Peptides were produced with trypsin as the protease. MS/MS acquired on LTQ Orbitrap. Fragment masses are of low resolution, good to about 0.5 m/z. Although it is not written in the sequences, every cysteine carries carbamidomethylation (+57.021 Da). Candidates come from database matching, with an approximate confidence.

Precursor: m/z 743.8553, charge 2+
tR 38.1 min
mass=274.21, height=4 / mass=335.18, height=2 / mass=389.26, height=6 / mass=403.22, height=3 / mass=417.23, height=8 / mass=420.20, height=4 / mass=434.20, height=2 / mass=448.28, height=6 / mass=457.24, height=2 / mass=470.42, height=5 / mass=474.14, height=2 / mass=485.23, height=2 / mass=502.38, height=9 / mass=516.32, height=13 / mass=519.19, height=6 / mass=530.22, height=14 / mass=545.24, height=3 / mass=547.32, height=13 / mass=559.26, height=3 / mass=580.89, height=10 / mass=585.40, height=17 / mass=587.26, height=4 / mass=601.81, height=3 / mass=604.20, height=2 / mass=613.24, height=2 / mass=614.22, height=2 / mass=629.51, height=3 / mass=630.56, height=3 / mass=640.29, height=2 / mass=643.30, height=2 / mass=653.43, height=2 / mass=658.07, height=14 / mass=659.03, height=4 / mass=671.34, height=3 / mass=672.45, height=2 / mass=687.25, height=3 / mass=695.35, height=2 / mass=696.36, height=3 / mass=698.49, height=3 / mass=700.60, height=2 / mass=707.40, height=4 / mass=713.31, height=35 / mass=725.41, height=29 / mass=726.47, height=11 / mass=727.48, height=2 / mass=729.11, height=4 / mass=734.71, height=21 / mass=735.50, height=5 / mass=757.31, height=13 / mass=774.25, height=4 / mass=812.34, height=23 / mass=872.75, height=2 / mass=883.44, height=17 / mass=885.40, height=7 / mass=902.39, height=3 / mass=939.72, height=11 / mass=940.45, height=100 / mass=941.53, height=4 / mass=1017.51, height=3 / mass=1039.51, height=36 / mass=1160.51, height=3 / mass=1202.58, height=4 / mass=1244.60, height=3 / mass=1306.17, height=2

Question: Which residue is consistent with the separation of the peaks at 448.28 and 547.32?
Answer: With a residue mass of 99.07, valine (V) matches the gap of 99.04.

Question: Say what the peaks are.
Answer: 585.40: y4+, 713.31: y5+, 812.34: y6+, 883.44: y7+, 940.45: y8+, 1039.51: y9+, 1202.58: y10+, 601.81: y10++, 687.25: y12++, 448.28: b4+, 547.32: b5+, 604.20: b6+, 902.39: b9+, 1017.51: b10+, 695.35: y5-H2O+, 696.36: y5-NH3+, 530.22: b5-NH3+, 587.26: b6-NH3+, 757.31: b8-NH3+, 885.40: b9-NH3+, 1160.51: b11-NH3+, 420.20: a4+, 734.71: parent-H2O++, 941.53: y8+ iso1

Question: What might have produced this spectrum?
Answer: LGNYVGAVQDCER[+6.0201] (0.99)